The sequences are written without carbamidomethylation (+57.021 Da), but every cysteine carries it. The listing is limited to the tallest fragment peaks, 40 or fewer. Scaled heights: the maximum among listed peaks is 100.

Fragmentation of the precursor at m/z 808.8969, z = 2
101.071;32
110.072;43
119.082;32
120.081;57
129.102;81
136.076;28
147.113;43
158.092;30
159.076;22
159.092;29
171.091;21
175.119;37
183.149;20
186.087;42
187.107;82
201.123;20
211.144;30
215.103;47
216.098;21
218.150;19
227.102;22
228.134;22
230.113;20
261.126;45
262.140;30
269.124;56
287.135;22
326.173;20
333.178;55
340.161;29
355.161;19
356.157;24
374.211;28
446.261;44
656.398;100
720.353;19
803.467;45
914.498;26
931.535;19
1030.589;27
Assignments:
* 101.07 = immonium Q
* 120.08 = immonium F
* 158.09 = a2
* 186.09 = b2
* 201.12 = y2-NH3
* 218.15 = y2
* 269.12 = b3-H2O
* 287.14 = b3
* 340.16 = b4-H2O
Sequence: NATAFSAFMTGQTAKA
Match probability: 60%
Competing matches: another sequence or form (prob. 40%)
Neutral mass: 1615.779 Da

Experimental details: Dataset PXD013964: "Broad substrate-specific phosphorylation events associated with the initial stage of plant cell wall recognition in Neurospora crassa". Derived from Neurospora crassa. The sample: strain: FGSC 2489; genotype: wild type; medium: Vogel's salts, pre-grown on 2% sucrose; treatment: glucomannodextrins; dose: 2 mM; time: 2 minute. The proteins underwent trypsin digestion. Instrument for these spectra: Q Exactive.